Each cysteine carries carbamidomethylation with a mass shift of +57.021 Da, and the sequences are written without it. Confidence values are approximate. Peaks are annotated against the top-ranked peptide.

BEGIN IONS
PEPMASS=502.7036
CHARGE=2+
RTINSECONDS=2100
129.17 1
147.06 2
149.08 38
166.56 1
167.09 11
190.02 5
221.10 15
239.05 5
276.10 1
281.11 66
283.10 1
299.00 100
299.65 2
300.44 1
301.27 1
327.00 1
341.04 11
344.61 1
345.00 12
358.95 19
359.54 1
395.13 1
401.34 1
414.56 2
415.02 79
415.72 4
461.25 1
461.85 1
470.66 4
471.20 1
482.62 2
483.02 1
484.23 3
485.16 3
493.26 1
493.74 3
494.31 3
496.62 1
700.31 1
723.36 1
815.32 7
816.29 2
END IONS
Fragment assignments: 190.02 (b1), 484.23 (y4), 493.74 (p-H2O(2+)), 815.32 (y7), 816.29 (y7+i)
Assignment: [Acetyl]-M[Oxidation]DSEAHEK
Match confidence: 0.99
PTMs: acetylation on the N-terminus and oxidation on M1; Calculated monoisotopic mass: 1003.3917 Da; Mass error: +1.0 ppm; Cleavages seen: 2 of 7; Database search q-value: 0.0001; Taxon: Mus musculus; Observed mass: 1003.393 Da; Order taken from the database: D2-E4, A5-K8

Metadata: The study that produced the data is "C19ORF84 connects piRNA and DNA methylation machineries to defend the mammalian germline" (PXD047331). This sample is of Mus musculus origin. Digestion protease: trypsin. Instrument: Orbitrap Fusion Lumos, HCD. Low-resolution MS/MS; allow 0.5 m/z on fragment masses.